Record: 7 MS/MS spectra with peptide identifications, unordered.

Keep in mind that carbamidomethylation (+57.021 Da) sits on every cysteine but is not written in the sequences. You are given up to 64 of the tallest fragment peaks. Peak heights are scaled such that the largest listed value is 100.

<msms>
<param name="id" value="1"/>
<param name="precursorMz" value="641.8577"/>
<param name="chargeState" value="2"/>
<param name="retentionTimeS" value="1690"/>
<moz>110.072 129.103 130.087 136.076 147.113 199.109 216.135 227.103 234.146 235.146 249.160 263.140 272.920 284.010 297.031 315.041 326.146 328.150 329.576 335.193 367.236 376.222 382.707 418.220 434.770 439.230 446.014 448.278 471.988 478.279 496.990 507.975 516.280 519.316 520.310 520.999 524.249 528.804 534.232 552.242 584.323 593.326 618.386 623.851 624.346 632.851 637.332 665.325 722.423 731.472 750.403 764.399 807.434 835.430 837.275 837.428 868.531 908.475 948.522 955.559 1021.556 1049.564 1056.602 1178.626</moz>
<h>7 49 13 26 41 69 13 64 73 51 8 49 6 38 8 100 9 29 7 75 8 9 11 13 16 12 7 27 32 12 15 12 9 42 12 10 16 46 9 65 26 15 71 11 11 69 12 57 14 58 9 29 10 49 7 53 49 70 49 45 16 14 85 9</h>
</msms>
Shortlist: {"PETSHIVALTSK": "99%"}
Backbone bonds with an ion: 11 of 11
Annotation: 110.072 is H immonium | 129.103 is y1-H2O | 130.087 is y1-NH3 | 147.113 is y1 | 199.109 is a2 | 216.135 is y2-H2O | 227.103 is b2 | 234.146 is y2 | 326.146 is internal-TSH | 328.150 is b3 | 335.193 is y3 | 382.707 is b7++ | 418.220 is b8++ | 434.770 is y8++ | 439.230 is internal-TSHI | 448.278 is y4 | 478.279 is y9++ | 516.280 is b10-H2O++ | 519.316 is y5 | 524.249 is a5 | 528.804 is y10++ | 534.232 is b5-H2O | 552.242 is b5 | 584.323 is y11-H2O++ | 593.326 is y11++ | 618.386 is y6 | 632.851 is parent-H2O++ | 637.332 is a6 | 665.325 is b6 | 731.472 is y7 | 764.399 is b7 | 807.434 is a8 | 835.430 is b8 | 868.531 is y8 | 948.522 is b9 | 955.559 is y9 | 1049.564 is b10 | 1056.602 is y10

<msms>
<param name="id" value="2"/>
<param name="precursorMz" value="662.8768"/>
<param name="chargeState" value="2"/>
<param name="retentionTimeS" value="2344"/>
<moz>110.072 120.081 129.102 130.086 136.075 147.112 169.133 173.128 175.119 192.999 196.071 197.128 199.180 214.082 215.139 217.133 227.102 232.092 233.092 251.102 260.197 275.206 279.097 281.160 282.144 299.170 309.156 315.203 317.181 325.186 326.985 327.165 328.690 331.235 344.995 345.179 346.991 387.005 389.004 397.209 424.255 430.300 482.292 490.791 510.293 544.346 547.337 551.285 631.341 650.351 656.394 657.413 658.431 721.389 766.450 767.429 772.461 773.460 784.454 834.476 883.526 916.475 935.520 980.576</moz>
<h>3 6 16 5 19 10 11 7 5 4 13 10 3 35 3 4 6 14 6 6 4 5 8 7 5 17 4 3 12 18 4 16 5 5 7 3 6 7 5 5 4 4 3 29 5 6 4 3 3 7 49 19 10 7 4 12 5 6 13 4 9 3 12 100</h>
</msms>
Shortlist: {"GSSLPVQPEVALK": "99%"}
Backbone bonds with an ion: 9 of 12
Annotation: 129.102 is y1-H2O | 130.086 is y1-NH3 | 147.112 is y1 | 169.133 is internal-PV-CO | 197.128 is internal-PV | 214.082 is b3-H2O | 227.102 is internal-PE | 232.092 is b3 | 260.197 is y2 | 317.181 is a4 | 325.186 is internal-PVQ | 327.165 is b4-H2O | 331.235 is y3 | 345.179 is b4 | 397.209 is internal-PEVA | 430.300 is y4 | 490.791 is y9++ | 510.293 is internal-PEVAL | 547.337 is y10++ | 551.285 is internal-PVQPE | 650.351 is internal-PVQPEV | 656.394 is y6 | 766.450 is y7-H2O | 767.429 is y7-NH3 | 784.454 is y7 | 883.526 is y8 | 980.576 is y9

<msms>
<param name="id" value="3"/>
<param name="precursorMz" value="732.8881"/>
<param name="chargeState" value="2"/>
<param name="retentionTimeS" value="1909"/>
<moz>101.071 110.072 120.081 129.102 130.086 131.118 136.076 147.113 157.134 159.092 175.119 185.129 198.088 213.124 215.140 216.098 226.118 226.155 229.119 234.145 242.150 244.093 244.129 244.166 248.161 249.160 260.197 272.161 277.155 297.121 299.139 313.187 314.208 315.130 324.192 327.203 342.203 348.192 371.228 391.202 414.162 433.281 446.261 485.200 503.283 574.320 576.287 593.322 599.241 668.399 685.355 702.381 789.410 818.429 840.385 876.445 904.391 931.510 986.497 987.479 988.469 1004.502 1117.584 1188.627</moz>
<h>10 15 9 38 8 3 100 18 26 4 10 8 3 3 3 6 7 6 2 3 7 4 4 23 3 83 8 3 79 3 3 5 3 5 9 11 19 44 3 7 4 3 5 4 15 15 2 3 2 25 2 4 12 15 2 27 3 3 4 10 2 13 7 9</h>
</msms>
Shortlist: {"YLAIQSSQAGGELK": "99%"}
Backbone bonds with an ion: 11 of 13
Annotation: 101.071 is Q immonium | 129.102 is y1-H2O | 130.086 is y1-NH3 | 136.076 is Y immonium | 147.113 is y1 | 157.134 is internal-LA-CO | 185.129 is internal-LA | 198.088 is internal-QS-H2O | 216.098 is internal-QS | 242.150 is internal-IQ | 244.093 is internal-GGE | 249.160 is a2 | 260.197 is y2 | 277.155 is b2 | 313.187 is internal-AIQ | 315.130 is internal-AGGE | 348.192 is b3 | 371.228 is y3-H2O | 446.261 is y4 | 503.283 is y5 | 574.320 is y6 | 685.355 is y7-NH3 | 702.381 is y7 | 789.410 is y8 | 876.445 is y9 | 986.497 is y10-H2O | 987.479 is y10-NH3 | 1004.502 is y10 | 1117.584 is y11 | 1188.627 is y12

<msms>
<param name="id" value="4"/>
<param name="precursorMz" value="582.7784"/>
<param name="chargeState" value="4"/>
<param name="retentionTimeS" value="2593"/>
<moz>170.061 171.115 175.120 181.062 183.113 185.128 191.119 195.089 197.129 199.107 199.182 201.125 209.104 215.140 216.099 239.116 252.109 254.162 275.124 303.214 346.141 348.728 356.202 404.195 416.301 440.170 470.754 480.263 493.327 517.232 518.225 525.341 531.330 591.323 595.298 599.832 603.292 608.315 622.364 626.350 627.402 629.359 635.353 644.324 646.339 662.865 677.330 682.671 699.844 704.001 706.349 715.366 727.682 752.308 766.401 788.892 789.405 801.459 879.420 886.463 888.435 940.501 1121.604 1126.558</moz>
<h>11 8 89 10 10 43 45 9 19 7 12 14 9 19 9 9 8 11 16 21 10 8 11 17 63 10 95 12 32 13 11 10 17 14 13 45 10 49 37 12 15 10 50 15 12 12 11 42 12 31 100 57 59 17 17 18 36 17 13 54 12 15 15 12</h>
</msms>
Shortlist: {"FADRDM[Oxidation]FCAGRVPEEDLKR": "99%"}
Backbone bonds with an ion: 12 of 18
Annotation: 175.120 is y1 | 191.119 is a2 | 197.129 is internal-VP | 303.214 is y2 | 416.301 is y3 | 531.330 is y4 | 591.323 is y10-NH3++ | 599.832 is y10++ | 626.350 is y11-H2O++ | 635.353 is y11++ | 704.001 is y17+++ | 706.349 is y12-H2O++ | 715.366 is y12++ | 727.682 is y18+++ | 752.308 is b6 | 788.892 is y13++ | 789.405 is y6 | 886.463 is y7

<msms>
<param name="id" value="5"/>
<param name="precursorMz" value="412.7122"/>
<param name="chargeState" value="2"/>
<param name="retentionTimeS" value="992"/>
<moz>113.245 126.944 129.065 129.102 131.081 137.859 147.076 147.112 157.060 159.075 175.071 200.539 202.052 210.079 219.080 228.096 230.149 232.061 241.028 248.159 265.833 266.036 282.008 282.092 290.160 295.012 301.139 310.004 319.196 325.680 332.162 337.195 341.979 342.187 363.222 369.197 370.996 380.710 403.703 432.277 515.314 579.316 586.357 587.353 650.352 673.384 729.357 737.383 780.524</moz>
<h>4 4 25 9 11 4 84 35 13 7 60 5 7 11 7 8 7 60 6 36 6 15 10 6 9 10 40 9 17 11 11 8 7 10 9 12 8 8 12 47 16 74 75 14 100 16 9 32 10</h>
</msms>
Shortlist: {"SSAM[Oxidation]LATK": "99%"}
Backbone bonds with an ion: 7 of 7
Annotation: 129.102 is y1-H2O | 131.081 is internal-SA-CO | 147.076 is a2 | 147.112 is y1 | 157.060 is b2-H2O | 159.075 is internal-SA | 175.071 is b2 | 219.080 is internal-AM[Oxidation] | 228.096 is b3-H2O | 230.149 is y2-H2O | 248.159 is y2 | 290.160 is y5++ | 319.196 is y3 | 325.680 is y6++ | 332.162 is internal-AM[Oxidation]L | 337.195 is y7-CH4SO++ | 369.197 is y7++ | 380.710 is parent-CH4SO++ | 403.703 is parent-H2O++ | 432.277 is y4 | 515.314 is y5-CH4SO | 579.316 is y5 | 586.357 is y6-CH4SO | 650.352 is y6 | 673.384 is y7-CH4SO | 737.383 is y7

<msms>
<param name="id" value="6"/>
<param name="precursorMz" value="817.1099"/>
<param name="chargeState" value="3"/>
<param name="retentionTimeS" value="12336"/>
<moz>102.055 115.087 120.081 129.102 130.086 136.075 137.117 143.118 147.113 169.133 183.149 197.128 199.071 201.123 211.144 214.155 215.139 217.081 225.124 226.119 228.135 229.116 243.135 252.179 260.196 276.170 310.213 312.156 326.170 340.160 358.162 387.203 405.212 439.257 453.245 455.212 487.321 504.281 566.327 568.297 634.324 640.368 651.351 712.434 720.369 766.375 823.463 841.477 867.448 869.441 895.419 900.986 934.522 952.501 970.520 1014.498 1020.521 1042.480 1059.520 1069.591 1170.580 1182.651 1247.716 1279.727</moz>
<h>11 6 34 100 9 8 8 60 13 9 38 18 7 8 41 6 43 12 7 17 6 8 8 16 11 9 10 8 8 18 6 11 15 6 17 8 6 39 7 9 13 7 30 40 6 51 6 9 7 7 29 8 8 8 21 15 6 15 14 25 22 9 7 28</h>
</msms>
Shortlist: {"[Acetyl]-YAKVFDEFKPLVEEPQNLIK": "99%"}
Backbone bonds with an ion: 15 of 19
Annotation: 102.055 is E immonium | 120.081 is F immonium | 129.102 is y1-H2O | 130.086 is y1-NH3 | 136.075 is Y immonium | 147.113 is y1 | 183.149 is internal-PL-CO | 201.123 is internal-VE-CO | 211.144 is internal-PL | 226.119 is internal-PQ | 228.135 is internal-NL | 229.116 is internal-VE | 260.196 is y2 | 276.170 is internal-FK | 310.213 is internal-PLV | 340.160 is internal-PQN | 358.162 is internal-VEE | 387.203 is b3-H2O | 405.212 is b3 | 439.257 is internal-PLVE | 453.245 is internal-PQNL | 455.212 is internal-VEEP | 487.321 is y4 | 504.281 is b4 | 566.327 is internal-PQNLI | 568.297 is internal-PLVEE | 634.324 is b10++ | 640.368 is y11++ | 651.351 is b5 | 712.434 is y6 | 766.375 is b6 | 823.463 is y7-H2O | 841.477 is y7 | 869.441 is b14++ | 895.419 is b7 | 952.501 is y8-H2O | 970.520 is y8 | 1014.498 is a8 | 1042.480 is b8 | 1069.591 is y9 | 1170.580 is b9 | 1279.727 is y11

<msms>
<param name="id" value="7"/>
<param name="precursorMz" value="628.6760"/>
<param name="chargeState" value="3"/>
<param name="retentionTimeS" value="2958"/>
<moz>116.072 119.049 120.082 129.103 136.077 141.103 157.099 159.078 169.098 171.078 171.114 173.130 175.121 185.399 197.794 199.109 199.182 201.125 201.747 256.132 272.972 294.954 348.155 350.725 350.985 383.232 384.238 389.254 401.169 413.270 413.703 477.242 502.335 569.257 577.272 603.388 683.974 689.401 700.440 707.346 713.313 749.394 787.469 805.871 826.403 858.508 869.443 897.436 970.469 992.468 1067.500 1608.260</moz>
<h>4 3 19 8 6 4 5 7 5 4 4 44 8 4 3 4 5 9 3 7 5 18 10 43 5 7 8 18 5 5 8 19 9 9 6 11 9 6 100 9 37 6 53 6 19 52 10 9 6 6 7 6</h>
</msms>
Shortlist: {"SLPASPTDSGLASPTIITR": "90%"}
Backbone bonds with an ion: 8 of 18
Annotation: 141.103 is internal-PA-CO | 159.078 is internal-AS | 169.098 is internal-PA | 171.114 is internal-GL | 173.130 is a2 | 175.121 is y1 | 199.109 is internal-PT | 201.125 is b2 | 256.132 is internal-PAS | 350.725 is y6++ | 389.254 is y3 | 401.169 is internal-SPTD | 502.335 is y4 | 569.257 is internal-PASPTD | 603.388 is y5 | 700.440 is y6 | 749.394 is y15-H2O++ | 787.469 is y7 | 858.508 is y8

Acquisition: Sample species: Homo sapiens. Precursor fragmentation: HCD.